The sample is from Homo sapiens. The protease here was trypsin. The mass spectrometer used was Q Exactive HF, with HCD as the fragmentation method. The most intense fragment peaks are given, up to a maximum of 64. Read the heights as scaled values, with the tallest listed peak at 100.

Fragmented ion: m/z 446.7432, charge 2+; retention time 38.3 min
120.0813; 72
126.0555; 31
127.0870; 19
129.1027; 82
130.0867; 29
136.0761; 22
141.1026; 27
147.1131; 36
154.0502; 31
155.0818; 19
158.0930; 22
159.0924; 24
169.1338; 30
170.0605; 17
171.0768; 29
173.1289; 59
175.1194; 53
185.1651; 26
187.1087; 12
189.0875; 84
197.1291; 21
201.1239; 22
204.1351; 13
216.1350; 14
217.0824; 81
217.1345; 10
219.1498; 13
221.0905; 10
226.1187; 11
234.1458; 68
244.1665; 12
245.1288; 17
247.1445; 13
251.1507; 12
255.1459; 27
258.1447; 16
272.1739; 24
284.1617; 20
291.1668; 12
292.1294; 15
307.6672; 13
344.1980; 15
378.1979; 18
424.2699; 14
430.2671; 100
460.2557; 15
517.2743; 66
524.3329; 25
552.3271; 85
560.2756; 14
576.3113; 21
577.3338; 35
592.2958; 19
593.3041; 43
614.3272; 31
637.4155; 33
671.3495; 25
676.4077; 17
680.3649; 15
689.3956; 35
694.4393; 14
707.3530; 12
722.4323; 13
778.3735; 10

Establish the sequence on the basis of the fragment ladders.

Precursor (2+) at m/z 446.7432: neutral mass 891.472 Da.

Reading the y ions from the C-terminus, with water plus a proton (19.018) as the start:
y1 147.1131: +128.0953 = K
y2 234.1458: +87.0327 = S
y4 430.2671: +196.1213 = possibly P + V
y5 577.3338: +147.0667 = F
y6 676.4077: +99.0739 = V
Difference between MH+ and the last y ion: 216.07 = possibly D + T, or E + S

The b ions, taken from the N-terminus, build up from a proton (1.007):
b2 217.0824: +216.0751 = possibly C + L/I, or D + T, or E + S
b(n) 560.2756: +343.1932 = a gap, left open
Whole peptide (MH+, less water) minus the last b ion: 314.19 = possibly K + W

Across the two ladders, b 560.2756 to the complement of y 430.2671: 97.06 = P
Across the two ladders, b 560.2756 to the complement of y 234.1458: 99.06 = V

So far the sequence reads {216.0751}VFPVSK, with masses in place of the unread parts.

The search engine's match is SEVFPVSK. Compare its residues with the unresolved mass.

216.0751 = SE (calculated 216.075)
Calculated mass 891.470 Da; observed 891.472 Da.

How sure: confident, 99%
Annotated peaks: 120.0813 = immonium F; 129.1027 = y1-H2O; 130.0867 = y1-NH3; 147.1131 = y1; 189.0875 = a2; 216.1350 = y2-H2O; 217.0824 = b2; 234.1458 = y2; 284.1617 = int. PVS; 344.1980 = int. VFP; 430.2671 = y4; 560.2756 = b5; 577.3338 = y5; 676.4077 = y6